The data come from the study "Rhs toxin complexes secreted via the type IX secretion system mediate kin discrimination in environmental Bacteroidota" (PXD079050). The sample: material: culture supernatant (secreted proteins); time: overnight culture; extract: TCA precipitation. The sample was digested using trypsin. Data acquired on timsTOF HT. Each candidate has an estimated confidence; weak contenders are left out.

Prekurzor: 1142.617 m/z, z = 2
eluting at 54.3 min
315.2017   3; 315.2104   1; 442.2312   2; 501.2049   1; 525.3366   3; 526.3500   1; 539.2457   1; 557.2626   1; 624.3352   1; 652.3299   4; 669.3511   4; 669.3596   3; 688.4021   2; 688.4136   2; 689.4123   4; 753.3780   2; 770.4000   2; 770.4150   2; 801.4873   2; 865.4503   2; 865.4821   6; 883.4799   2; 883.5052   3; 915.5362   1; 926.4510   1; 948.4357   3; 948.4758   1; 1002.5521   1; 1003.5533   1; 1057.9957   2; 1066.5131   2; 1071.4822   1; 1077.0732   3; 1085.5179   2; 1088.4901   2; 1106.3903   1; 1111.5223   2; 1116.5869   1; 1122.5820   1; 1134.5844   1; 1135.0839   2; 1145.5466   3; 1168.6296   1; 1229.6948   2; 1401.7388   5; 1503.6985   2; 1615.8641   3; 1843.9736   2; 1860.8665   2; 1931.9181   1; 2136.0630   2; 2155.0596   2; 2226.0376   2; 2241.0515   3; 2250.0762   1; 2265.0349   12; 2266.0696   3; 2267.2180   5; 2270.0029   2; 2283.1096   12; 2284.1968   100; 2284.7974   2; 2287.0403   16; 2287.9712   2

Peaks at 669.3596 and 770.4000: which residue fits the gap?
A gap of 101.0404 fits threonine (T), residue mass 101.0477.

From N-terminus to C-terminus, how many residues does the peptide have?
Residues: 22.

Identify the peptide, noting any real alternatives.
GAEIANLTIGDLNSNIYPIPAK
Est. probability: 99%

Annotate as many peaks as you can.
315.2017 y3, 442.2312 b5, 525.3366 y5, 539.2457 b6-NH3, 652.3299 b7-NH3, 669.3596 b7, 688.4021 y6, 753.3780 b8-NH3, 770.4000 b8, 801.4873 y7, 865.4821 b9-H2O, 883.4799 b9, 915.5362 y8, 1002.5521 y9, 1003.5533 y9 M+1, 1116.5869 y10, 1168.6296 b12, 1229.6948 y11, 1401.7388 y13, 1615.8641 y15

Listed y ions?
y3, y5, y6, y7, y8, y9, y10, y11, y13 and y15.